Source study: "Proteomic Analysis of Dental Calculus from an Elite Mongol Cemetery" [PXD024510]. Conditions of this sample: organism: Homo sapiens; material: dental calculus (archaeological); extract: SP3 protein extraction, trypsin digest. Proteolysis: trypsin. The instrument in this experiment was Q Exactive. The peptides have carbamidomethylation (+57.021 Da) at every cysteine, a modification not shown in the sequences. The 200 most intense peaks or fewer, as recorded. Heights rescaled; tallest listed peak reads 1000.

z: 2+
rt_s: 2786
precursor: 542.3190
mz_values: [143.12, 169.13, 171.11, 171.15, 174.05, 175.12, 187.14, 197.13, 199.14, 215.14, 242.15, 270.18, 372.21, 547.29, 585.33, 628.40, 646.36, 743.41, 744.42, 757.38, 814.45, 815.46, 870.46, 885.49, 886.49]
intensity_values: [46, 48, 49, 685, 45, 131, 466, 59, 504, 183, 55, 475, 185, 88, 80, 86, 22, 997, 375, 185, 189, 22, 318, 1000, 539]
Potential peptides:
* VVAAPVVWSR (99%)
Modifications: none
Chemical formula: C51H82N14O12
Calculated mass: 1082.6237 Da
Precursor mass error: -0.2 ppm
Cleavages seen: 6 of 9
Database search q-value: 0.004
Order taken from the database: V7-S9
Fragment annotation:
mz,ion
143.12,int VA-CO
169.13,int PV-CO
171.11,int VA
171.15,a2
175.12,y1
197.13,int PV
199.14,b2
242.15,int VAA
270.18,b3
372.21,y6++
547.29,y4
646.36,y5
743.41,y6
744.42,y6 iso1
814.45,y7
815.46,y7 iso1
885.49,y8
886.49,y8 iso1